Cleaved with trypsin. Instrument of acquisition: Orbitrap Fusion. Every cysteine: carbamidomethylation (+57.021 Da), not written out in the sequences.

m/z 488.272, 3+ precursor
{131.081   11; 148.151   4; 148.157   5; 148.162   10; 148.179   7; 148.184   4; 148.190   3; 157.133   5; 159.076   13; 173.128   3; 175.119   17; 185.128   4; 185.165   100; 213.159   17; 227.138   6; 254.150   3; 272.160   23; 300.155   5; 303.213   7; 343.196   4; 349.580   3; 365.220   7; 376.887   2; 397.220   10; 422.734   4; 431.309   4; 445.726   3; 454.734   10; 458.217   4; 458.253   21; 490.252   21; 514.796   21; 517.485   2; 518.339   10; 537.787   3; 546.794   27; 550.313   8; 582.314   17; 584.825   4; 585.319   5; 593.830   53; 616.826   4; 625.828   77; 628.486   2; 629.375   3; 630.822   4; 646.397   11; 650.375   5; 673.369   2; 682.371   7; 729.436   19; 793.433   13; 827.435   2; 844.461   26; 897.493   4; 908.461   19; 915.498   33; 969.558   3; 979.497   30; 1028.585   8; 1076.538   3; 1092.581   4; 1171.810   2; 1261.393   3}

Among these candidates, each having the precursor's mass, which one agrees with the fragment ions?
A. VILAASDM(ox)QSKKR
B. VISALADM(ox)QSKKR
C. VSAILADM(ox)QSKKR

B - VISALADM(ox)QSKKR. For the b and y ions, the match counts are 12 for A, 17 for B and 14 for C.

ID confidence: confident, 99%
Peaks accounted for:
* 131.081 = int. SA-CO
* 157.133 = int. AL-CO
* 159.076 = int. SA
* 175.119 = y1
* 185.128 = int. AL
* 185.165 = a2
* 213.159 = b2
* 254.150 = int. ISA-H2O
* 272.160 = int. ISA
* 300.155 = int. LAD
* 303.213 = y2
* 343.196 = int. SALA
* 365.220 = y6-CH4SO++
* 397.220 = y6++
* 422.734 = y7-CH4SO++
* 431.309 = y3
* 445.726 = y7-H2O++
* 454.734 = y7++
* 458.253 = y8-CH4SO++
* 490.252 = y8++
* 514.796 = y9-CH4SO++
* 518.339 = y4
* 537.787 = y9-H2O++
* 546.794 = y9++
* 550.313 = y10-CH4SO++
* 582.314 = y10++
* 593.830 = y11-CH4SO++
* 616.826 = y11-H2O++
* 625.828 = y11++
* 629.375 = y5-NH3
* 646.397 = y5
* 650.375 = y12-CH4SO++
* 673.369 = y12-H2O++
* 682.371 = y12++
* 729.436 = y6-CH4SO
* 793.433 = y6
* 844.461 = y7-CH4SO
* 908.461 = y7
* 915.498 = y8-CH4SO
* 979.497 = y8
* 1028.585 = y9-CH4SO
* 1092.581 = y9